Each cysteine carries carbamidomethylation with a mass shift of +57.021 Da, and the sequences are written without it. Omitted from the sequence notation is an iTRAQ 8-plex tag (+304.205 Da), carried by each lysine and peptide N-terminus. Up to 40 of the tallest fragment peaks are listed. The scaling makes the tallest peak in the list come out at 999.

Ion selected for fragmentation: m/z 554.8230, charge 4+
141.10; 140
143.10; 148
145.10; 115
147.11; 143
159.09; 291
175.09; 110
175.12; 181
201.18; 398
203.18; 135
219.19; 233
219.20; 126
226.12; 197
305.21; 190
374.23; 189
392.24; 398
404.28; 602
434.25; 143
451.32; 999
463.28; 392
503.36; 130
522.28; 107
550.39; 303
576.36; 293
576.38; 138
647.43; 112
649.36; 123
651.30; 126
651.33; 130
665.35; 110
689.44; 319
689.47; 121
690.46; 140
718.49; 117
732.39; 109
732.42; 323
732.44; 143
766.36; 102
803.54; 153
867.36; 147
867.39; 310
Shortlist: {"VVNDPQAELIDPAVK": 0.90}
PTMs: only the fixed ones | Molecular formula: C85[13C]14H166N24[15N]2O30 | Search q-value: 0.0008 | Source protein: NAD-dependent epimerase/dehydratase domain-containing protein (Ahy_B03g067633, A0A445A7C6) | Position in protein: 102-116 | Measured neutral mass: 2215.263 Da | Residues whose order the peaks leave open: N3-D4, P5-A13
Peak annotations:
whole tag	305.21
b1	404.28
y1	451.32
b2	503.36
y2	550.39
b4	732.42

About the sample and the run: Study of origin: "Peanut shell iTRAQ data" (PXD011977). The sample is from Arachis hypogaea. Recorded for this sample: run type: fraction series; material: shell; extract: high-pH reversed-phase peptide fraction; itraq channels: mixed treatment conditions. Digestion was done with trypsin. Tandem mass spectra were obtained on TripleTOF 5600.